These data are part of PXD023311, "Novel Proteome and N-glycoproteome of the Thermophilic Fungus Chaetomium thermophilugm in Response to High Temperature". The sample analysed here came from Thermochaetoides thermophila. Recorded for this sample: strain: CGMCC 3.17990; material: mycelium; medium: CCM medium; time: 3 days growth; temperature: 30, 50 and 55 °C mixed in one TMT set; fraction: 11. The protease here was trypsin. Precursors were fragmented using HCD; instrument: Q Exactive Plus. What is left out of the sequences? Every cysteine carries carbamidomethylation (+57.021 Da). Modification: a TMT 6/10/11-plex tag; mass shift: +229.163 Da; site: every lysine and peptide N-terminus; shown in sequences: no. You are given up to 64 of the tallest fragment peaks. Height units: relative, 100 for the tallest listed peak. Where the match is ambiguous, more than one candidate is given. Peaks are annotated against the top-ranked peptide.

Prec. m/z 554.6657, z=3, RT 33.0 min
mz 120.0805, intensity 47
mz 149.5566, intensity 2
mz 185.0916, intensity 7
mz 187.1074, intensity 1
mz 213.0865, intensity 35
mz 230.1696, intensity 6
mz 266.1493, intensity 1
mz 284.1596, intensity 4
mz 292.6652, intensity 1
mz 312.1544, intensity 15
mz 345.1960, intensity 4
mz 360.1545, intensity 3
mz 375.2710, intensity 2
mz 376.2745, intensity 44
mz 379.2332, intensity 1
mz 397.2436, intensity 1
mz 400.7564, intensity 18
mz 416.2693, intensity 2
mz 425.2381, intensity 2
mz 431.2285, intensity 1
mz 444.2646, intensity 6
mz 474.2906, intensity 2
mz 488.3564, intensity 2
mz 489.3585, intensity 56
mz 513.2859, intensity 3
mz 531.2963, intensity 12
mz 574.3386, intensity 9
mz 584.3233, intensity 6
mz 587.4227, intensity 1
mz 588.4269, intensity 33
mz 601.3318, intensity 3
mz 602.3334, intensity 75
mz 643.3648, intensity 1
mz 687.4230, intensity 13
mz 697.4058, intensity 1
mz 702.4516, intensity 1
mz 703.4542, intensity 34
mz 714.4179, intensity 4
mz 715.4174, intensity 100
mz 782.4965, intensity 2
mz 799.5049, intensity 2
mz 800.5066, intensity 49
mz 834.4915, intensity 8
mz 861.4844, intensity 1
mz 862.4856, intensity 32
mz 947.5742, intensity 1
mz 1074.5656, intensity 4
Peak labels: 376.2745 y1 +K | 489.3585 y2 +L | 588.4269 y3 +V | 703.4542 y4 +D | 800.5066 y5 +P | 400.7564 y5(2+) | 947.5742 y6 +F | 474.2906 y6(2+) | 345.1960 b1 +D | 444.2646 b2 +V | 531.2963 b3 +S | 602.3334 b4 +A | 715.4174 b5 +L | 862.4856 b6 +F | 1074.5656 b8 +PD | 782.4965 y5-H2O | 513.2859 b3-H2O | 584.3233 b4-H2O | 697.4058 b5-H2O | 416.2693 a2 | 574.3386 a4 | 687.4230 a5 | 834.4915 a6 | 185.0916 internal-PD-CO | 187.1074 internal-VS | 213.0865 internal-PD | 312.1544 internal-PDV | 360.1545 internal-FPD | 425.2381 internal-PDVL | 120.0805 Imm-F | 230.1696 whole tag
Rank 1: DVSALFPDVLK - firm, 99%
Matched intensity: 95%
Bonds covered: 10 of 10
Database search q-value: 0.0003
Protein match: AP complex subunit beta (CTHT_0019150, G0S302)